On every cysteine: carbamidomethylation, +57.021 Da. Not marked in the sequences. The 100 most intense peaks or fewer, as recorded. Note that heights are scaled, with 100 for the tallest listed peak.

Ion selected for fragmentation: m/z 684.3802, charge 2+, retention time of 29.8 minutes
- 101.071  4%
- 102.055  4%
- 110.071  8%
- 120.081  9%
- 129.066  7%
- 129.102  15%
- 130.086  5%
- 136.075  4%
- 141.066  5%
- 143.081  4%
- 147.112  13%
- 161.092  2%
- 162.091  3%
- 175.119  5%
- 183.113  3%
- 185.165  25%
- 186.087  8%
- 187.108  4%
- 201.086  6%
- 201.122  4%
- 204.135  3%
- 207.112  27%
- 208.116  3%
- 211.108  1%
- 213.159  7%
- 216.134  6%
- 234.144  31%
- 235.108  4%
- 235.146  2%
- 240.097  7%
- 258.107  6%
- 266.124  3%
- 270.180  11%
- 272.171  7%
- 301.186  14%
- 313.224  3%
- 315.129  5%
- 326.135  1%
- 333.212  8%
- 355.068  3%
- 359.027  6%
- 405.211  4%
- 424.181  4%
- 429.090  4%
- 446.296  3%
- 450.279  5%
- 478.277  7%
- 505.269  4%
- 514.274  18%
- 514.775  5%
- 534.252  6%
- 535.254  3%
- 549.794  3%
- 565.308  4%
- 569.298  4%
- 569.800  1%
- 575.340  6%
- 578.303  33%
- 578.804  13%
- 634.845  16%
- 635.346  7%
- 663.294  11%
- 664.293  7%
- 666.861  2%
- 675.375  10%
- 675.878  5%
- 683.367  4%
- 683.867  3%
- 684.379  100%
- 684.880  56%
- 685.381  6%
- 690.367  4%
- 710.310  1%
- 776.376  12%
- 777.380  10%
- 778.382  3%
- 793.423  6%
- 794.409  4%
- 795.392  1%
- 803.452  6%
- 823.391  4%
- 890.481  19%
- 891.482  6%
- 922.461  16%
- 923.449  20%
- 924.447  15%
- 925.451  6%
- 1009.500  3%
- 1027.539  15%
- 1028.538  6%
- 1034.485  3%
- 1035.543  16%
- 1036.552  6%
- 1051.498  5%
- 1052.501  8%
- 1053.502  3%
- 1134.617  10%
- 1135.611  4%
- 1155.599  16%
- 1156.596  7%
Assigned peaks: 101.07 = int. GA-28, 102.06 = imm(E), 110.07 = imm(H), 129.07 = int. GA, 129.10 = y1-18, 130.09 = y1-17, 147.11 = y1, 183.11 = int. SI-18, 185.17 = a2, 187.11 = int. VS, 201.12 = int. SI, 213.16 = b2, 216.13 = y2-18, 234.14 = y2, 235.15 = y2 iso1, 266.12 = int. GAH, 270.18 = b3, 333.21 = y3, 446.30 = y4, 450.28 = a5, 478.28 = b5, 505.27 = y9-18^2+, 514.27 = y9^2+, 514.78 = y9^2+ iso1, 549.79 = y10^2+, 565.31 = b6, 569.30 = y11-18^2+, 569.80 = y11-18^2+ iso1, 575.34 = y5, 578.30 = y11^2+, 578.80 = y11^2+ iso1, 634.85 = y12^2+, 635.35 = y12^2+ iso1, 675.38 = parent-18^2+, 675.88 = parent-18^2+ iso1, 684.38 = parent^2+, 684.88 = parent^2+ iso1, 685.38 = parent^2+ iso2, 690.37 = y6, 793.42 = b8, 803.45 = y7, 890.48 = y8, 891.48 = y8 iso1, 922.46 = b9, 1027.54 = y9, 1028.54 = y9 iso1, 1035.54 = b10, 1036.55 = b10 iso1, 1134.62 = b11, 1135.61 = b11 iso1, 1155.60 = y11, 1156.60 = y11 iso1
Potential peptides:
#1 VIGAHSIDELVSK	very strong
Mods: none
Molecular formula: C60H102N16O20
Calculated monoisotopic mass: 1366.7456 Da
Mass error: +0.2 ppm
Share of listed intensity explained: 68%
Backbone bonds with an ion: 12 of 12
Residues the ladder does not order: none

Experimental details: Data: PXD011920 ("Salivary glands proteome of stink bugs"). Experimental condition: material: salivary glands (mature females); extract: soluble protein, trypsin digest. Proteolysis was carried out with trypsin. Acquisition was done on Q Exactive Plus.